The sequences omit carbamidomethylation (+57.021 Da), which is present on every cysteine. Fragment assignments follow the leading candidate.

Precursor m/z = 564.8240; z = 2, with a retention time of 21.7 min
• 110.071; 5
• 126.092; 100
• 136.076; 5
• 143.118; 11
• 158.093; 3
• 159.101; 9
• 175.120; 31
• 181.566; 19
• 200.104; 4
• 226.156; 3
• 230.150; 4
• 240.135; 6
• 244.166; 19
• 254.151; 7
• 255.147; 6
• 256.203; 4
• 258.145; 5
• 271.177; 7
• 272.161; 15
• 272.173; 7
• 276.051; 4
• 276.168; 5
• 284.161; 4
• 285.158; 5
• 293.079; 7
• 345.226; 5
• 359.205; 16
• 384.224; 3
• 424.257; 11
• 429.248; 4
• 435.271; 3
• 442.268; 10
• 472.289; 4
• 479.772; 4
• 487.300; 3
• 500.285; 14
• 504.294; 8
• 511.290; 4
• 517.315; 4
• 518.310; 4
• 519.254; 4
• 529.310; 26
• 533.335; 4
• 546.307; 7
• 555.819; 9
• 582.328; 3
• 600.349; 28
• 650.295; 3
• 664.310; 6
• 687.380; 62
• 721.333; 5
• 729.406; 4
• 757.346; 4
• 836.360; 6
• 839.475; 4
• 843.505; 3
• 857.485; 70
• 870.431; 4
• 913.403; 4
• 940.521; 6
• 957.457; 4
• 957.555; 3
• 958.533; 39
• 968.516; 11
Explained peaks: y1 +R = 175.120 | y2 +P = 272.173 | y3 +S = 359.205 | y4 +L = 472.289 | y5 +G = 529.310 | y6 +A = 600.349 | y7 +S = 687.380 | y9 +TK(ac) = 958.533 | y9(2+) = 479.772 | b2 +K(ac)T = 272.161 | b3 +K(ac) = 442.268 | y1-NH3 = 158.093 | y2-NH3 = 255.147 | y9-H2O = 940.521 | b2-H2O = 254.151 | b3-H2O = 424.257 | b4-H2O = 511.290 | b5-H2O = 582.328 | a1 = 143.118 | a2 = 244.166 | precursor-H2O(2+) = 555.819 | internal-K(ac)S-CO = 230.150 | internal-K(ac)S-H2O = 240.135 | internal-K(ac)S = 258.145 | immonium K(ac)-NH3 = 126.092
Putative IDs:
1. K(ac)TK(ac)SAGLSPR (very likely, 90%)
Modifications: acetylation on K1 and acetylation on K3; Chemical formula: C48H85N15O16; Matched intensity: 61%; Cleavages seen: 9 of 9; Order taken from the database: none

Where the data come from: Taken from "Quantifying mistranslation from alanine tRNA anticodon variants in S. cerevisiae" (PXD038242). The sample comes from Saccharomyces cerevisiae. Sample conditions: material: cells; medium: medium lacking leucine and uracil. The protease here was trypsin. Precursors were fragmented using HCD; instrument: Orbitrap Eclipse.